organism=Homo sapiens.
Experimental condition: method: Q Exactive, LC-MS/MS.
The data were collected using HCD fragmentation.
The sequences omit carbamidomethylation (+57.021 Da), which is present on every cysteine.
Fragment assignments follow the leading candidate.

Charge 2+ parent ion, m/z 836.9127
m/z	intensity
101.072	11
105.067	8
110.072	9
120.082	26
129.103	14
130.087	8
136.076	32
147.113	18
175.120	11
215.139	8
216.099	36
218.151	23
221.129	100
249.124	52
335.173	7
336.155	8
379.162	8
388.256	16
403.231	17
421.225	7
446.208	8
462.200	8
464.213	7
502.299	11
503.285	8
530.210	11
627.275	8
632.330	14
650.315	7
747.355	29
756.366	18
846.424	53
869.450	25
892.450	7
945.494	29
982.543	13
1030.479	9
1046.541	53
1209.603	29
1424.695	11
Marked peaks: 147.113 = y1 +K, 218.151 = y2 +A, 388.256 = y4 +AV, 503.285 = y5 +N[+0.9840], 632.330 = y6 +E, 747.355 = y7 +D, 846.424 = y8 +V, 945.494 = y9 +V, 1046.541 = y10 +T, 1209.603 = y11 +Y, 1424.695 = y13 +SQ, 249.124 = b2 +TF, 336.155 = b3 +S, 464.213 = b4 +Q, 627.275 = b5 +Y, 129.103 = y1-H2O, 130.087 = y1-NH3, 446.208 = b4-H2O, 221.129 = a2, 216.099 = internal SQ, 379.162 = internal SQY, 101.072 = imm. Q, 120.082 = imm. F, 136.076 = imm. Y
ID: TFSQYTVVDEN[+0.9840]AVAK (prob. 99%)
Monoisotopic mass: 1671.7992 Da
Error: +7.0 ppm
Observed mass: 1671.811 Da